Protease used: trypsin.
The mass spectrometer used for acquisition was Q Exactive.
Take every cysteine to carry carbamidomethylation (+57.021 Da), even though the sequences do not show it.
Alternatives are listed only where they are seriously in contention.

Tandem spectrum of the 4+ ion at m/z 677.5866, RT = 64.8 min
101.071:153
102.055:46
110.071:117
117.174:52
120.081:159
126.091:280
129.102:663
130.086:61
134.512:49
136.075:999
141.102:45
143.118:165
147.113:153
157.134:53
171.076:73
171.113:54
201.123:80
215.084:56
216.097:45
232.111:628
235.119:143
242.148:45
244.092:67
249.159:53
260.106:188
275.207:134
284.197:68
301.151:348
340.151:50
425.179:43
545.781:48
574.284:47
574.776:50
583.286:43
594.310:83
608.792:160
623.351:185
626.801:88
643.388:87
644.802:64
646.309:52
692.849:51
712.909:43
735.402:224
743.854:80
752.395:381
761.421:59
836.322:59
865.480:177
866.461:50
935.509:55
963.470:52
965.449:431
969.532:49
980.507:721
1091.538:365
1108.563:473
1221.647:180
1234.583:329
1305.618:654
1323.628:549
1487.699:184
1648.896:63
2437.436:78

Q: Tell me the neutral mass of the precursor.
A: Taking the proton mass 1.00728 off the m/z and then multiplying by 4 gives 2706.317 Da.

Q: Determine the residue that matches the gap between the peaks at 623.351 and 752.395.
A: Delta = 129.044; match: glutamate (E) (residue mass 129.043).

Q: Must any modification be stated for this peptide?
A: Yes. What should be reported: acetylation on K8.

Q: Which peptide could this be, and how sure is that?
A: KGDPHEMK[+42.0106]VTSAYLQDIENAYKK
Posterior probability: 0.95

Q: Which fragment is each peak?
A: y1+ = 147.113, y2+ = 275.207, y5+ = 623.351, y6+ = 752.395, y7+ = 865.480, y8+ = 980.507, y9+ = 1108.563, y10+ = 1221.647, b3+ = 301.151, b8+ = 965.449, b10++ = 583.286, b11++ = 626.801, b12+ = 1323.628, b13++ = 743.854, y1-H2O+ = 129.102, y1-NH3+ = 130.086, y8-NH3+ = 963.470, y9-NH3+ = 1091.538, y9-H2O++ = 545.781, b10-H2O++ = 574.284, b10-NH3++ = 574.776, b11-H2O+ = 1234.583, b12-H2O+ = 1305.618, int VT = 201.123, int QD-CO = 216.097, int PH = 235.119, int LQ = 242.148, int QD = 244.092, imm Q = 101.071, imm E = 102.055, imm H = 110.071, imm K(ac)-NH3 = 126.091, imm Y = 136.075, imm K(ac) = 143.118

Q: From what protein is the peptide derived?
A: NADH dehydrogenase [ubiquinone] 1 alpha subcomplex subunit 10, mitochondrial (Ndufa10, Q99LC3), residues 221 to 243.